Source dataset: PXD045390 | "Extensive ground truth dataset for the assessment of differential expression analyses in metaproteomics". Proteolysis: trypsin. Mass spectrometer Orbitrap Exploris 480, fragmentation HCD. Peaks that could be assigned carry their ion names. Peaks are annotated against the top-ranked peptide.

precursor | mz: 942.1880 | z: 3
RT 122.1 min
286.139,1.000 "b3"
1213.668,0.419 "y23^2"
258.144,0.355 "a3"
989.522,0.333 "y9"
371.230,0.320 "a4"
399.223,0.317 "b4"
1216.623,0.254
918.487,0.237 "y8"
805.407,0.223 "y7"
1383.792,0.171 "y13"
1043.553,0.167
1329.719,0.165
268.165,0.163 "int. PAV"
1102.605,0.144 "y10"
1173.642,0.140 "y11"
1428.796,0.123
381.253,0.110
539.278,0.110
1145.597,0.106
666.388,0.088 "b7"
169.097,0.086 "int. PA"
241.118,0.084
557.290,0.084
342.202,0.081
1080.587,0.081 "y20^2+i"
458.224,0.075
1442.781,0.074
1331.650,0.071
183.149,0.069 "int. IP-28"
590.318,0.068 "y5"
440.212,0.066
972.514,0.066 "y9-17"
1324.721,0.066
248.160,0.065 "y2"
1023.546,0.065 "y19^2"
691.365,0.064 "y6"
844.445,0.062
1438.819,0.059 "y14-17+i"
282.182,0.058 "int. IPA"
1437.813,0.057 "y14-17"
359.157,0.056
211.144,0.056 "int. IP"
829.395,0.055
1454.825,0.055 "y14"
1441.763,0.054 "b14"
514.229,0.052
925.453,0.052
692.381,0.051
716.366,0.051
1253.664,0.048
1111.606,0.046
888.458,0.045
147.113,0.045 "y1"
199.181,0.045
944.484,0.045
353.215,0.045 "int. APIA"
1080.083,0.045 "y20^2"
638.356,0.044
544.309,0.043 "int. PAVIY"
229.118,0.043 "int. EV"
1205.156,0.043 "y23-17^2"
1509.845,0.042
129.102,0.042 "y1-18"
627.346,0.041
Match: N(deam)GLIPAVIYGDKQAPIAIALNTNEVTK
Confidence: 0.95
Calculated monoisotopic mass: 2823.5382 Da
Matched intensity: 68%
Bond coverage: 15 of 26
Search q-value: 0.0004
Order not fixed by the main ion series: N1-L3, P5-V7, Y9-Q13, P15-I16, N23-V25